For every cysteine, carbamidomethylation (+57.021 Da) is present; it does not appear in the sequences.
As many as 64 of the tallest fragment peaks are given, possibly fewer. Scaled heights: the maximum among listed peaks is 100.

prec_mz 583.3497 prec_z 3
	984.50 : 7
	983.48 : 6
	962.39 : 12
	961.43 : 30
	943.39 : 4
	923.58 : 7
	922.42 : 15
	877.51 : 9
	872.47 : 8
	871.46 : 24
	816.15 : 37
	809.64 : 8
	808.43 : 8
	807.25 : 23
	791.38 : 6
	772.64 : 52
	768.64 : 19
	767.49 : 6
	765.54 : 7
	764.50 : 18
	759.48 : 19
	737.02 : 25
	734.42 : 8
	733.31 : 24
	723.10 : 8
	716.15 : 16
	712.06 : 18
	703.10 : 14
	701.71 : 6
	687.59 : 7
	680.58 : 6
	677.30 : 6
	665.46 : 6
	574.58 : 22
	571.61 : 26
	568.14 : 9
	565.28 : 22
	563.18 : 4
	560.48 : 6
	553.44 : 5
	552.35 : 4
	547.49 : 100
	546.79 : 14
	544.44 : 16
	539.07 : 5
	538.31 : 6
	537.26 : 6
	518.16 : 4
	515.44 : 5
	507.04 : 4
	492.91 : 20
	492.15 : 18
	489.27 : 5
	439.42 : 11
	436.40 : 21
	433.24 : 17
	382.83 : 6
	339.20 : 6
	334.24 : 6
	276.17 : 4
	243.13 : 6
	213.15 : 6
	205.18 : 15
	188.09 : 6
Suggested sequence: VIIPELVLPNREVASV
Probability: 99%
Close rivals: none found
PTMs: none
Formula: C80H138N20O23
Monoisotopic mass: 1747.0244 Da
Intensity explained: 43%
Bond coverage: 10 of 15
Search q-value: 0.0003
Protein match: Cadherin-related family member 2 (CDHR2, Q9BYE9)
Species: Homo sapiens
Neutral mass: 1747.027 Da
Explained peaks:
ion	m/z
y2	205.18
b2	213.15
y3	276.17
y8^2+	436.40
b8^2+	439.42
y9^2+	492.91
b5	552.35
b6	665.46
b12^2+	687.59
y13-18^2+	703.10
y13^2+	712.06
b13^2+	737.02
y14-18^2+	759.48
b7	764.50
b7 iso1	765.54
y14^2+	768.64
b14^2+	772.64
b15-18^2+	807.25
b15^2+	816.15
y8	871.46
y8 iso1	872.47
b8	877.51
y9	984.50

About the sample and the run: The sample material stems from Homo sapiens. Experimental condition: method: Orbitrap Fusion Lumos, chymotrypsin digest, CID. The proteins were cleaved with chymotrypsin. Fragmented by CID. MS2 resolution: low (0.5 m/z tolerance).